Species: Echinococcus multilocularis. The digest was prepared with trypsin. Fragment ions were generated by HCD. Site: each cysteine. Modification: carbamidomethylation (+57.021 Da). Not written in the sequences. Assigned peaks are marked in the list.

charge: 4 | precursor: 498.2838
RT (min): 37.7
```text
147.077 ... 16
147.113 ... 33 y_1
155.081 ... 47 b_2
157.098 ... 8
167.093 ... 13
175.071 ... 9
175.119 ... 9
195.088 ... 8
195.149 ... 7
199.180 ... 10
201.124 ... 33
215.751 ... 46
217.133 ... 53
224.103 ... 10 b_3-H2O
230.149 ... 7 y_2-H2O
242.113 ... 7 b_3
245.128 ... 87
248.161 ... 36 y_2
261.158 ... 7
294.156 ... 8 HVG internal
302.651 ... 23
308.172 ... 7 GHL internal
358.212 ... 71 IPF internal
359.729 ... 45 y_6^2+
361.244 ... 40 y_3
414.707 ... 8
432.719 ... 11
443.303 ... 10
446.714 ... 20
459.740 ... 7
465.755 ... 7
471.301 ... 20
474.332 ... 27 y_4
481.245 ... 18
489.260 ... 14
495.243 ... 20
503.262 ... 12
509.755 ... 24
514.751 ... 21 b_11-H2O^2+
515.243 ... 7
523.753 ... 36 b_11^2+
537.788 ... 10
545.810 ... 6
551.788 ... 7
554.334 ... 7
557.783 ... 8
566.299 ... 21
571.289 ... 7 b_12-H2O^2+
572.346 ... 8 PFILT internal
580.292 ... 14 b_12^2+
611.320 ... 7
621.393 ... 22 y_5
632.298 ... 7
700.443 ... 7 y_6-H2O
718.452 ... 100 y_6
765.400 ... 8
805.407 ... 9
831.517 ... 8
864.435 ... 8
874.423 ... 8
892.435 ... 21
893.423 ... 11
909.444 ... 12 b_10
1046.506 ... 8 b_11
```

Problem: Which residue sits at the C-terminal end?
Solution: The residue is lysine (K).

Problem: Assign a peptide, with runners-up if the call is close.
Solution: GPSSSSLHVGHLIPFILTK
Est. probability: 99%
Alternative assignments: -

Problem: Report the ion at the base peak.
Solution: The peak at m/z 718.452 is assigned to y_6, which represents the last 6 residues (PFILTK), charge 1+.

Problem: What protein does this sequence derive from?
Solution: Tryptophan--tRNA ligase, cytoplasmic (EmuJ_000394100, A0A068XWZ2), residues 87 to 105.

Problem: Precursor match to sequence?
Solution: Error in ppm: +0.7 (calculated m/z 498.2835).

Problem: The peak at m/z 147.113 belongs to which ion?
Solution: The identity of the m/z 147.113 peak is y_1: the last residue (K), charge 1+.